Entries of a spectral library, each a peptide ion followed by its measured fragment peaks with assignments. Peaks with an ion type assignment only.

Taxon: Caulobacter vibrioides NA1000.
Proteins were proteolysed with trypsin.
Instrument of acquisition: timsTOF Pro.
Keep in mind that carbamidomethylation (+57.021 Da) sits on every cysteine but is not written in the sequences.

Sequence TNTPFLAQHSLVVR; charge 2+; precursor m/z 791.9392
[317.147,2] [b(3)]
[346.177,5] [int(TPF)]
[373.258,3] [y(3)]
[496.757,2] [b(9)-H2O++]
[561.261,2] [b(5)]
[573.373,6] [y(5)]
[576.828,2] [y(10)-NH3++]
[625.354,2] [y(11)-NH3++]
[656.339,3] [b(6)-H2O]
[710.433,8] [y(6)]
[838.487,8] [y(7)]
[909.527,10] [y(8)]
[1022.604,11] [y(9)]
[1266.731,49] [y(11)]
[1582.873,100] [prec]
Assignment confidence: 99%

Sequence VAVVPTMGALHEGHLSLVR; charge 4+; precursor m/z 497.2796
[274.184,8] [y(2)]
[324.133,5] [int(HEG)]
[361.151,10] [int(TMGA)]
[362.727,7] [y(6)++]
[387.170,13] [int(PTMG)]
[387.270,5] [y(3)]
[391.235,7] [y(7)++]
[395.204,7] [int(GHLS)]
[474.300,26] [y(4)]
[539.959,5] [y(15)+++]
[569.367,5] [y(5)-H2O]
[580.832,11] [y(10)++]
[587.388,33] [y(5)]
[616.349,10] [y(11)++]
[644.863,24] [y(12)++]
[707.412,7] [y(6)-NH3]
[724.441,21] [y(6)]
[764.444,6] [y(7)-NH3]
[781.468,75] [y(7)]
[800.412,6] [b(16)++]
[892.504,6] [y(8)-H2O]
[910.508,54] [y(8)]
[1047.571,100] [y(9)]
[1160.657,7] [y(10)]
[1401.740,7] [y(13)-H2O]
[1419.751,47] [y(13)]
[1502.782,13] [y(14)-H2O]
[1520.801,65] [y(14)]
[1617.859,21] [y(15)]
Assignment confidence: 99%